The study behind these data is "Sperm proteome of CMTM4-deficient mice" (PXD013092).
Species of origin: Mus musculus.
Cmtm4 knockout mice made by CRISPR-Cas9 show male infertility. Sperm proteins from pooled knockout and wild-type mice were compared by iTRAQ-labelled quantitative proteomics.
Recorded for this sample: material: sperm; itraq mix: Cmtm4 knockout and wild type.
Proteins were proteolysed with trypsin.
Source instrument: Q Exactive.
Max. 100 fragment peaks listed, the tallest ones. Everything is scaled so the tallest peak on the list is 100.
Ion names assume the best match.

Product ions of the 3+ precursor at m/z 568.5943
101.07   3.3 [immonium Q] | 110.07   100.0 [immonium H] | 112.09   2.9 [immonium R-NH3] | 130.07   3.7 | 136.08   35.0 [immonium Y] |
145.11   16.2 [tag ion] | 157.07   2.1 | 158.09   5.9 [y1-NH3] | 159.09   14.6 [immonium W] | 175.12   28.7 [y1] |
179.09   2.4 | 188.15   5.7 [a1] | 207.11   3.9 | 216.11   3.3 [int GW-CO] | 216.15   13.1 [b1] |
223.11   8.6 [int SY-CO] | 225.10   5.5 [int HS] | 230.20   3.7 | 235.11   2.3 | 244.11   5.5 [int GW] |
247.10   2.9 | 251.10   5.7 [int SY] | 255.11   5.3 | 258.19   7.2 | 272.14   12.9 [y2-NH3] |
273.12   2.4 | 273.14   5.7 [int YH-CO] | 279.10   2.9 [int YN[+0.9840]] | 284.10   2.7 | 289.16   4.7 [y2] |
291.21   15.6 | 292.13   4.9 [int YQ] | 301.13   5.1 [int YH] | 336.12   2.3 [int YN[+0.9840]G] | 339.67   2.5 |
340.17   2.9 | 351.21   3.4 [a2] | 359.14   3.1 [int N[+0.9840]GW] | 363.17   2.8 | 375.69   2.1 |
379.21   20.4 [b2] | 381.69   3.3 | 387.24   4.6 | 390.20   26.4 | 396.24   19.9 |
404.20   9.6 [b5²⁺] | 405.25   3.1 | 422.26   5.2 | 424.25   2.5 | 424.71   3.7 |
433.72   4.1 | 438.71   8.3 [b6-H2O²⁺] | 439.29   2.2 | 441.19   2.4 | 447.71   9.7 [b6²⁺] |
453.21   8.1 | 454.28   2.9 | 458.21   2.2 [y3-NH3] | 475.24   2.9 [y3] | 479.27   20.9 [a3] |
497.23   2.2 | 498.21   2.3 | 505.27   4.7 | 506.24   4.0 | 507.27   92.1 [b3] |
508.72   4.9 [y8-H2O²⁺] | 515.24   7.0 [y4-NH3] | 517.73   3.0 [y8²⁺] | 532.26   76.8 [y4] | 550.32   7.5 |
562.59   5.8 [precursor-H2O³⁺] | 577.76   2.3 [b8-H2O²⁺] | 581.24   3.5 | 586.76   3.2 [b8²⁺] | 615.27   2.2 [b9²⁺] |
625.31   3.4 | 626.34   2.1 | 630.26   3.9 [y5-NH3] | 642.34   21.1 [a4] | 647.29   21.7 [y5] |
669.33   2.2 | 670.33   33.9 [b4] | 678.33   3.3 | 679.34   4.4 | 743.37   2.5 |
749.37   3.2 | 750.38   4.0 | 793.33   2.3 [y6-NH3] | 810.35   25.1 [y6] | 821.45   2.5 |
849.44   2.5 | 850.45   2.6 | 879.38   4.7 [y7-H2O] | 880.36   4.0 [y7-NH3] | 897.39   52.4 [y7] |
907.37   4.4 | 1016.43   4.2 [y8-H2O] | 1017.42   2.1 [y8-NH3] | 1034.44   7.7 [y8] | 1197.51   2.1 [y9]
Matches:
* [+144.1021]-AYQYHSYN[+0.9840]GWNR, 0.99
Monoisotopic mass: 1702.7610 Da; Mass error: +0.0 ppm; Bonds covered: 11 of 11; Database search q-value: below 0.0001; Source protein: DnaJ homolog subfamily C member 10 (Dnajc10, Q9DC23); Protein positions: 644-655; Organism: Mus musculus